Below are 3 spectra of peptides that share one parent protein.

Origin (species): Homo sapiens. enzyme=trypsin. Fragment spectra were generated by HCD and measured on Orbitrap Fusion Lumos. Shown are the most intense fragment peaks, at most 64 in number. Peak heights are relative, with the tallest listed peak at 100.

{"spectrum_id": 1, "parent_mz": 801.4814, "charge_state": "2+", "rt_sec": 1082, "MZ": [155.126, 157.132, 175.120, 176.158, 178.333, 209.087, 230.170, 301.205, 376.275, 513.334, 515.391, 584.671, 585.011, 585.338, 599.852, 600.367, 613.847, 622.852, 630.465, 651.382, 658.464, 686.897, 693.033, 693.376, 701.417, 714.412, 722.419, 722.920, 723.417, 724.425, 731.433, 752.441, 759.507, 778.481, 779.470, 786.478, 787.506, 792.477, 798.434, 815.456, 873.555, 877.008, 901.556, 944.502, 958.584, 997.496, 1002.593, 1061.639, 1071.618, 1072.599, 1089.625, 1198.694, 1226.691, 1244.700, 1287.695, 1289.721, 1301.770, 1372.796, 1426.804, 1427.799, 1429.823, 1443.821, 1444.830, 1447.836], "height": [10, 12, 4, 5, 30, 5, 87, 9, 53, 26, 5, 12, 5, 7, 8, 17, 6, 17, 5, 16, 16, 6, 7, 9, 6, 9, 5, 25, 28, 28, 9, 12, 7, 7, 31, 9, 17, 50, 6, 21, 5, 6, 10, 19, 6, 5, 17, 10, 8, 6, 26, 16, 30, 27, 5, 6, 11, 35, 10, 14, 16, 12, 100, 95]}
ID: (+229.16)-AK(+229.16)ENTSHK(+229.16)
Est. probability: 99%
Next best: none
Matched peaks: 376.275 is y1; 513.334 is y2; 600.367 is y3; 701.417 is y4; 815.456 is y5; 944.502 is y6; 1301.770 is y7; 651.382 is y7 2+; 301.205 is b1; 658.464 is b2; 787.506 is b3; 901.556 is b4; 1002.593 is b5; 1089.625 is b6; 1226.691 is b7; 613.847 is b7 2+; 798.434 is y5-NH3; 1071.618 is b6-H2O; 1072.599 is b6-NH3; 630.465 is a2; 759.507 is a3; 873.555 is a4; 1061.639 is a6; 1198.694 is a7; 792.477 is parent-H2O 2+; 230.170 is whole tag

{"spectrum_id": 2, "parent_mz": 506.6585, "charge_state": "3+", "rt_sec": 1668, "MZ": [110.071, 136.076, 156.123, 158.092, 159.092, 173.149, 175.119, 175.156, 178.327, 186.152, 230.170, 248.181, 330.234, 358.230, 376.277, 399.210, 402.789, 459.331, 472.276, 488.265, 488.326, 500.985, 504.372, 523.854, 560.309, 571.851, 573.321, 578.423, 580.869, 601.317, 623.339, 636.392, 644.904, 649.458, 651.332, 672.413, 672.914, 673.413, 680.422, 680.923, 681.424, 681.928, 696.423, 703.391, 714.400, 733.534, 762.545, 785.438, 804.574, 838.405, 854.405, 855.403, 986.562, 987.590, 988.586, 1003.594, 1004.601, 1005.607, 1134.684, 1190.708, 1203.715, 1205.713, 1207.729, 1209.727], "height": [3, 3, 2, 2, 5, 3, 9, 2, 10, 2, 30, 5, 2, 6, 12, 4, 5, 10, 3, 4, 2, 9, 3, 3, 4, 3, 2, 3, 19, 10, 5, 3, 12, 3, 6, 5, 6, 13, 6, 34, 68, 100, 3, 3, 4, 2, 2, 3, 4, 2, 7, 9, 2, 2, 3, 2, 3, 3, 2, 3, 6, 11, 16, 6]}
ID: (+229.16)-QNEIAK(+229.16)K(+229.16)
Est. probability: 99%
Next best: none
Matched peaks: 376.277 is y1; 733.534 is y2; 804.574 is y3; 402.789 is y3 2+; 459.331 is y4 2+; 523.854 is y5 2+; 580.869 is y6 2+; 358.230 is b1; 472.276 is b2; 601.317 is b3; 714.400 is b4; 785.438 is b5; 571.851 is b6 2+; 330.234 is a1; 573.321 is a3; 500.985 is parent-NH3 3+; 230.170 is whole tag

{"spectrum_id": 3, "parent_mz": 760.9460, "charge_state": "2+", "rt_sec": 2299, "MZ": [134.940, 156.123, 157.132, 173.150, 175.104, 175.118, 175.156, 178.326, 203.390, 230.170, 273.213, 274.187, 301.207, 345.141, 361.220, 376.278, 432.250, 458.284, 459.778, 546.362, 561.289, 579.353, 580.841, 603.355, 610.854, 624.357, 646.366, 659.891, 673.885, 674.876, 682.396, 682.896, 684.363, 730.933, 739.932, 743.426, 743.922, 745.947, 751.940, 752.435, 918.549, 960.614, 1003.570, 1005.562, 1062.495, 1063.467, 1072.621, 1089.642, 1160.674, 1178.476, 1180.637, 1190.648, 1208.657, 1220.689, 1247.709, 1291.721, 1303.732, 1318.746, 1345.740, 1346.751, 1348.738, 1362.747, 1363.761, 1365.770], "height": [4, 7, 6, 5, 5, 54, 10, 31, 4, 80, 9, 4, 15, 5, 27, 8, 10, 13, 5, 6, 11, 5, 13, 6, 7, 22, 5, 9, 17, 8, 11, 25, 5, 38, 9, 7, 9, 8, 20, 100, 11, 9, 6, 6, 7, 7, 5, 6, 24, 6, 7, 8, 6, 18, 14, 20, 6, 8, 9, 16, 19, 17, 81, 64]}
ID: (+229.16)-AMEK(+229.16)LESVR
Est. probability: 99%
Next best: none
Matched peaks: 175.118 is y1; 274.187 is y2; 361.220 is y3; 960.614 is y6; 1089.642 is y7; 1220.689 is y8; 610.854 is y8 2+; 301.207 is b1; 432.250 is b2; 561.289 is b3; 918.549 is b4; 459.778 is b4 2+; 1160.674 is b6; 580.841 is b6 2+; 1247.709 is b7; 624.357 is b7 2+; 673.885 is b8 2+; 1072.621 is y7-NH3; 273.213 is a1; 751.940 is parent-H2O 2+; 752.435 is parent-NH3 2+; 230.170 is whole tag

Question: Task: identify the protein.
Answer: Structural maintenance of chromosomes protein 1A (SMC1A, Q14683).

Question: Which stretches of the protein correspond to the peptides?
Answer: AKENTSHK (301-308), QNEIAKK (800-806), AMEKLESVR (1027-1035).

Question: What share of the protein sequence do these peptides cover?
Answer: The protein has 1233 residues and they cover 24 of them (2%).